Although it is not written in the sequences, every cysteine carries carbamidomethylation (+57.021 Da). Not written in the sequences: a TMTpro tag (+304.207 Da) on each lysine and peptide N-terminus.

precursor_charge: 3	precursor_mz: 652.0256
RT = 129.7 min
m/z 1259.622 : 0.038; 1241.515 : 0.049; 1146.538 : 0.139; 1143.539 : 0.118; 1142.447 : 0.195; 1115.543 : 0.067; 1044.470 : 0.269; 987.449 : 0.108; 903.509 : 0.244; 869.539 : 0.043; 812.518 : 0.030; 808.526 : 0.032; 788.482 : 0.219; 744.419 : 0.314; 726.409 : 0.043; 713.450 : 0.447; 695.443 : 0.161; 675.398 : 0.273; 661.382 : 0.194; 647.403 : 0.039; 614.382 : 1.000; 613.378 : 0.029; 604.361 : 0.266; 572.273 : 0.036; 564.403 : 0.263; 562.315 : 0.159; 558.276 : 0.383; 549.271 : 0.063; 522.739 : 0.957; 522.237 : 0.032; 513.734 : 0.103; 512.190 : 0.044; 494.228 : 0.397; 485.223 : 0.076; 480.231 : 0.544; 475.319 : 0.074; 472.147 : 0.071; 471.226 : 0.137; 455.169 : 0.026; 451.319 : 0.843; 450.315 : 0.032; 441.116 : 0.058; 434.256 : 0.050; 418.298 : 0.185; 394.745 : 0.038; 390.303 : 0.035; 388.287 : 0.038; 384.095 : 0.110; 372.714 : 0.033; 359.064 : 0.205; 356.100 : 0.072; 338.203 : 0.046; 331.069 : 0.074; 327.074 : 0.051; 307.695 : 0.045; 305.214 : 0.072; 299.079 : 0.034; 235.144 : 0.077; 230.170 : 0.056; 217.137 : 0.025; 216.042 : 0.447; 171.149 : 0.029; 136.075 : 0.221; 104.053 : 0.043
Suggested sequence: EQLIDY(+79.97)LMLK
Certainty: very high
PTMs: phosphorylation on Y6; Formula: C74[13C]14H147N14[15N]4O26PS; Explained intensity: 31%; Bond coverage: 9 of 9; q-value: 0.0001; From protein: Erbin (ERBIN, Q96RT1)
Fragment assignments:
imm M: 104.053
imm Y: 136.075
imm Y(ph): 216.042
cleaved tag: 305.214
b1: 434.256
y1: 451.319
internal-IDY(+79.97): 472.147
b2: 562.315
y2: 564.403
a3: 647.403
b3: 675.398
y3: 695.443
b4: 788.482
y4: 808.526
b5: 903.509
b6: 1146.538
b7: 1259.622

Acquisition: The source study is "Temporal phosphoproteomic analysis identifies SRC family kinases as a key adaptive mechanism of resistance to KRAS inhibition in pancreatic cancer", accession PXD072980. The sample analysed here came from Homo sapiens. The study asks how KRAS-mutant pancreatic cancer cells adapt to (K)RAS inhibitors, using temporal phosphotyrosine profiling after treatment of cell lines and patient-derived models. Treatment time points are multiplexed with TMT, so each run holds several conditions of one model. Conditions of this sample: strain: Panc 04.03; material: pancreatic cancer cells. Digestion protease: trypsin. MS2 spectra: HCD, acquired on Orbitrap Exploris 480.